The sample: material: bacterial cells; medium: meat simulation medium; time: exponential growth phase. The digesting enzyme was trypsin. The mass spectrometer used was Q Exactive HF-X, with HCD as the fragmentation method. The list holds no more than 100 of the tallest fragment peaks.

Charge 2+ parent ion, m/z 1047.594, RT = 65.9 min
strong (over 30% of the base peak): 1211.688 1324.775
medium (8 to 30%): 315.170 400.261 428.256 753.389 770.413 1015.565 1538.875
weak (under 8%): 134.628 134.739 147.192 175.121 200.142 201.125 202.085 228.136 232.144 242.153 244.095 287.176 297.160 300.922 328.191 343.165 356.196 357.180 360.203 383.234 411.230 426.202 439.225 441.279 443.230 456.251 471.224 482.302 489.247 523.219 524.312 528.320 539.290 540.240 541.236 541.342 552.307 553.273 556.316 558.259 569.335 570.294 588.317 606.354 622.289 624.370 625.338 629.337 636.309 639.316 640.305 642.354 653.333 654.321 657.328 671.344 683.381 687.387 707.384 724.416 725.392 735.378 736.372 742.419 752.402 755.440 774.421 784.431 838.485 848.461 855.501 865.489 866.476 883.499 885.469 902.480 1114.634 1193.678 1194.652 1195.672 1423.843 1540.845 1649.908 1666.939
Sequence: ISNIQDVLPVLQSVVEQGR, secure, 99%
Chemical formula: C91H156N26O30 | Calculated monoisotopic mass: 2093.1481 Da | Backbone bonds with an ion: 17 of 18 | Order not fixed by the main ion series: I1-S2
Explained peaks: 175.121 is y1, 232.144 is y2, 360.203 is y3, 489.247 is y4, 588.317 is y5, 687.387 is y6, 774.421 is y7, 902.480 is y8, 1015.565 is y9, 1114.634 is y10, 1211.688 is y11, 606.354 is y11(2+), 1324.775 is y12, 1423.843 is y13, 1538.875 is y14, 1666.939 is y15, 201.125 is b2, 315.170 is b3, 428.256 is b4, 556.316 is b5, 671.344 is b6, 770.413 is b7, 883.499 is b8, 1193.678 is y11-H2O, 1194.652 is y11-NH3, 1649.908 is y15-NH3, 297.160 is b3-H2O, 411.230 is b4-NH3, 539.290 is b5-NH3, 653.333 is b6-H2O, 654.321 is b6-NH3, 752.402 is b7-H2O, 753.389 is b7-NH3, 865.489 is b8-H2O, 866.476 is b8-NH3, 287.176 is a3, 400.261 is a4, 528.320 is a5, 742.419 is a7, 855.501 is a8, 200.142 is NI-CO internal, 202.085 is SN internal, 228.136 is NI internal, 242.153 is IQ internal, 244.095 is QD internal, 328.191 is DVL internal, 343.165 is QDV internal, 356.196 is NIQ internal, 357.180 is IQD internal, 443.230 is SNIQ internal, 456.251 is IQDV internal, 471.224 is NIQD internal